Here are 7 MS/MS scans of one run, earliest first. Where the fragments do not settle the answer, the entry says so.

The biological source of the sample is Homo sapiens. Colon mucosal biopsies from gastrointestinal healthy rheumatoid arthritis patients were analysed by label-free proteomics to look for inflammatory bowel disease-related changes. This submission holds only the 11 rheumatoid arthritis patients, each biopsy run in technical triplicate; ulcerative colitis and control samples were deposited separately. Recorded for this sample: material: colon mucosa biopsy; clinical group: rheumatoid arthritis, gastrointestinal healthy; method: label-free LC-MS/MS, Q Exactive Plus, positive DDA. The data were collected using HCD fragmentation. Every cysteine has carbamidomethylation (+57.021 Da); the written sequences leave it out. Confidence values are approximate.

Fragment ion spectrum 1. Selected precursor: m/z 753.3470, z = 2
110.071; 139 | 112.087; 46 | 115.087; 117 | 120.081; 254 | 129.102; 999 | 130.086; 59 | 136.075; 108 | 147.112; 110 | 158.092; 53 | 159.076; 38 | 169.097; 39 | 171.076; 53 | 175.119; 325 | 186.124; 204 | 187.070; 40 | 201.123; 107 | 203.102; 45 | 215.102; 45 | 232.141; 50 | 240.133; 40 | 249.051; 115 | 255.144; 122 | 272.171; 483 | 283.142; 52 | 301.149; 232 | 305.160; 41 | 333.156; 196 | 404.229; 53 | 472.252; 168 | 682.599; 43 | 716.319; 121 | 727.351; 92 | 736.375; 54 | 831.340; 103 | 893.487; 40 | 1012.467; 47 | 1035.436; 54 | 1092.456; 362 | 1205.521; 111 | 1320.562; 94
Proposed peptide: GKDLGGFDEDAEPR (99%)
Modified residues: none
Taxon: Homo sapiens
Assignments: y1 +R (175.119), y2 +P (272.171), y4 +AE (472.252), y6 +ED (716.319), y7 +D (831.340), y9 +GF (1035.436), y10 +G (1092.456), y12 +DL (1320.562), b2 +GK (186.124), b3 +D (301.149), y1-NH3 (158.092), y2-NH3 (255.144), b2-NH3 (169.097), b3-H2O (283.142), DA-CO internal (159.076), DA internal (187.070), immonium R-NH3 (112.087), immonium F (120.081)

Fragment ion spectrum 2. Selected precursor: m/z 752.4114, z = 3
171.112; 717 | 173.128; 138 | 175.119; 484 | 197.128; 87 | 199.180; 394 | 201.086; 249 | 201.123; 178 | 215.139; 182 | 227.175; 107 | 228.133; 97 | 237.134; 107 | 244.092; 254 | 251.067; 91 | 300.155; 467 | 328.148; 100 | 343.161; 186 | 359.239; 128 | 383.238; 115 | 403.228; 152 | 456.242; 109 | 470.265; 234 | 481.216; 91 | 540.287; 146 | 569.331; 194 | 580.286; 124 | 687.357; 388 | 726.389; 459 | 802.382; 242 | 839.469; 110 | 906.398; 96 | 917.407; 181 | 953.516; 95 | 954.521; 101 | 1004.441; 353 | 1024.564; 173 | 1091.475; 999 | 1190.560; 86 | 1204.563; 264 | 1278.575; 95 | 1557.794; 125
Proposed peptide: [+42.0106]-KKAILRVAELSSDDFHLDR (99%)
Modified residues: acetylation on the N-terminus
Taxon: Homo sapiens
Assignments: y1 +R (175.119), y3 +LD (403.228), y4 +H (540.287), y5 +F (687.357), y6 +D (802.382), y7 +D (917.407), y8 +S (1004.441), y9 +S (1091.475), y10 +L (1204.563), b1 +[+42.0106]-K (171.112), LS-CO internal (173.128), IL-CO internal (199.180), AE internal (201.086), LS internal (201.123), IL internal (227.175), VAE internal (300.155)

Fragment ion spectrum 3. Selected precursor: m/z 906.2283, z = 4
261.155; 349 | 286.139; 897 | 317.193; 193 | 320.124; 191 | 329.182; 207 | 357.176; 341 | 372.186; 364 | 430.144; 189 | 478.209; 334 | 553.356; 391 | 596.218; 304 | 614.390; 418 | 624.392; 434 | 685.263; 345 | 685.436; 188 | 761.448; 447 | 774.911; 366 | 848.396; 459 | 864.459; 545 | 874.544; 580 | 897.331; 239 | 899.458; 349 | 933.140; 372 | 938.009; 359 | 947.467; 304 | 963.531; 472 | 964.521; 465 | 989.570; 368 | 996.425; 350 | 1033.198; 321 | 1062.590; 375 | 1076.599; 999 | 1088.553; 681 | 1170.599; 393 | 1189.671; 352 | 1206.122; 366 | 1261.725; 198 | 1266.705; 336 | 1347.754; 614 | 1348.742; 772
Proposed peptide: [+43.0058]-GKKVADALTNAVAHVDDMPNALSALSDLHAHKLR (90%)
Modified residues: carbamylation on the N-terminus
Taxon: Homo sapiens
Assignments: y4 (553.356), y5 +A (624.392), y6 +H (761.448), y7 +L (874.544), y8 +D (989.570), y9 +S (1076.599), y10 +L (1189.671), y12 +SA (1347.754), y21++ (1170.599), y22++ +A (1206.122), VAD internal (286.139), LTN internal (329.182), VADA internal (357.176)
Likely interfering peptide: FDGWDKVVFNTLQGGK, charge 2, m/z 905.96; its peaks: y3 (261.155), b3 (320.124), b7 (848.396), y8 (864.459), b8 (947.467), y9 (963.531), y10 (1062.590)

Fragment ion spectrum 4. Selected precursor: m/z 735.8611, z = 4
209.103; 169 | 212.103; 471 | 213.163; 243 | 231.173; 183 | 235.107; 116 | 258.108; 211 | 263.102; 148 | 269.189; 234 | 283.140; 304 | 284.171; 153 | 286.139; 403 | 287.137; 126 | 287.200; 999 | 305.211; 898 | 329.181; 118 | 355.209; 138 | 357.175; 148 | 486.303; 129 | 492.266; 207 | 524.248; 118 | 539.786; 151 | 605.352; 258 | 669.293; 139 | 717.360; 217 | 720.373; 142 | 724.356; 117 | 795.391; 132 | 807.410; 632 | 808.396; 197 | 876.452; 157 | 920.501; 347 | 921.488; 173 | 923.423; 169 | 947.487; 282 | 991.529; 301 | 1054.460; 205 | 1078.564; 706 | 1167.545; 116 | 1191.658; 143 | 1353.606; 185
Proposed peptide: [+43.0058]-ADALTNAVAHVDDMPNALSALSDLHAHK (90%)
Modified residues: carbamylation on the N-terminus
Taxon: Homo sapiens
Assignments: y2 +HK (284.171), y3 +A (355.209), y4 +H (492.266), y5 +L (605.352), y6 +D (720.373), y7 +S (807.410), y8 +L (920.501), y9 +A (991.529), y10 +S (1078.564), y10++ (539.786), y11 +L (1191.658), b18-NH3++ (923.423), PNA internal (283.140), TNA internal (287.137), LTN internal (329.181)

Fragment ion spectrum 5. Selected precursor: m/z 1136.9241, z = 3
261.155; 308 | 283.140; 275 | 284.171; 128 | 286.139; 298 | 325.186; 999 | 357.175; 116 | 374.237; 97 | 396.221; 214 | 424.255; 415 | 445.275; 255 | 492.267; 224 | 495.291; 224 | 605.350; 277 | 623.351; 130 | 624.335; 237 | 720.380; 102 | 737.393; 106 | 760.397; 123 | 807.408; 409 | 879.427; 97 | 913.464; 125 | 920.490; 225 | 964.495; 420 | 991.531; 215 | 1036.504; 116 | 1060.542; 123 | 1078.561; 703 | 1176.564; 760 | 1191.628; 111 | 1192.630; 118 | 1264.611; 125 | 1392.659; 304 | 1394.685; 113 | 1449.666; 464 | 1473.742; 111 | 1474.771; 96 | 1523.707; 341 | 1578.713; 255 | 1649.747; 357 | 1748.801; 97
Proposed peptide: GAQELLRVLRAQPVQVAEGSEPDGFWEALGGK with an M+1 precursor (25%); or GAQ[+0.9840]ELLRVLRAQPVQVAEGSEPDGFWEALGGK (20%); or GAQELLRVLRAQ[+0.9840]PVQVAEGSEPDGFWEALGGK (15%); or GAQELLRVLRAQPVQ[+0.9840]VAEGSEPDGFWEALGGK (15%)
Assignments (top candidate): y3 +GGK (261.155), y4 +L (374.237), y5 +A (445.275), y7 +WE (760.397), y9 +GF (964.495), y11 +PD (1176.564), y13 +SE (1392.659), y14 +G (1449.666), y15 +E (1578.713), y16 +A (1649.747), y17 +V (1748.801), b27-NH3++ (1473.742), QPV internal (325.186), VAEG internal (357.175), AQPV internal (396.221), PVQV internal (424.255), PVQVA internal (495.291), PVQVAE internal (624.335)

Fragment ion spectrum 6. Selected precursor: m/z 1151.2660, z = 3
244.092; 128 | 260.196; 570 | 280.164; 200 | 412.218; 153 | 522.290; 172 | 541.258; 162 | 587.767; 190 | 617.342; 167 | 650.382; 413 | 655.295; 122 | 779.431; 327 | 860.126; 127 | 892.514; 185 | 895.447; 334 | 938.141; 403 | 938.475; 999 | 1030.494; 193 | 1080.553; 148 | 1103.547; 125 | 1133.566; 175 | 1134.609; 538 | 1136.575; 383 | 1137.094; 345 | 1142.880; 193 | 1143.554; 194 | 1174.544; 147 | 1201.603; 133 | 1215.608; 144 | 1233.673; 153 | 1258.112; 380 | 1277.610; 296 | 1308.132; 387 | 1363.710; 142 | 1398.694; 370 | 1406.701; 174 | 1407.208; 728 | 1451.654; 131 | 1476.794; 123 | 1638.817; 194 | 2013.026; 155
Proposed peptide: [+43.0058]-KLKNIPTVNENLENYYLEVNQLEKFDIK (90%)
Modified residues: carbamylation on the N-terminus
Taxon: Homo sapiens
Assignments: y2 +IK (260.196), y4 +FD (522.290), y5 +K (650.382), y6 +E (779.431), y7 +L (892.514), y9 +NQ (1134.609), y10 +V (1233.673), y10++ (617.342), y18++ (1136.575), y20++ +NE (1258.112), y23++ +PTV (1406.701), PTVN internal (412.218), PTVNE internal (541.258)

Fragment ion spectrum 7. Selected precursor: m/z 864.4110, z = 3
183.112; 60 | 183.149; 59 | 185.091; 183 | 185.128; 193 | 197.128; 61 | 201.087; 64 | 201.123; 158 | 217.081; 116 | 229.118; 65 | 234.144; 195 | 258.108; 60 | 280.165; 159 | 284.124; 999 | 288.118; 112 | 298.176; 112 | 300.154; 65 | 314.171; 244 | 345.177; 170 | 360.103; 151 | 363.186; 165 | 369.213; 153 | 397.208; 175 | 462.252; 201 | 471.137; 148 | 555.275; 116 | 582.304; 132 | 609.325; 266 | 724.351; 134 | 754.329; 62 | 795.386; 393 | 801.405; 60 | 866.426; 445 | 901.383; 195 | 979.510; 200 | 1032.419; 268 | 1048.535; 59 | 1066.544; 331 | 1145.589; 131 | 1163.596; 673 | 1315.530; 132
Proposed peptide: IAEVEN[+0.9840]DEMPADLPSLAADFVESK (98%)
Modified residues: deamidation on N6
Taxon: Homo sapiens
Assignments: y2 +SK (234.144), y3 +E (363.186), y4 +V (462.252), y5 +F (609.325), y6 +D (724.351), y7 +A (795.386), y8 +A (866.426), y9 +L (979.510), y10 +S (1066.544), y11 +P (1163.596), y11++ (582.304), b2 +IA (185.128), b3 +E (314.171), b8 (901.383), b9 +M (1032.419), b12 +PAD (1315.530), y3-H2O (345.177), y10-H2O (1048.535), y11-H2O (1145.589), b7-H2O (754.329), SL-H2O internal (183.112), PS internal (185.091), AE internal (201.087), SL internal (201.123), ES internal (217.081), EV internal (229.118), AAD internal (258.108), LPS-H2O internal (280.165), PAD internal (284.124), LPS internal (298.176), AEV internal (300.154), EN[+0.9840]D internal (360.103), PSLA internal (369.213), PADL internal (397.208), PSLAAD internal (555.275)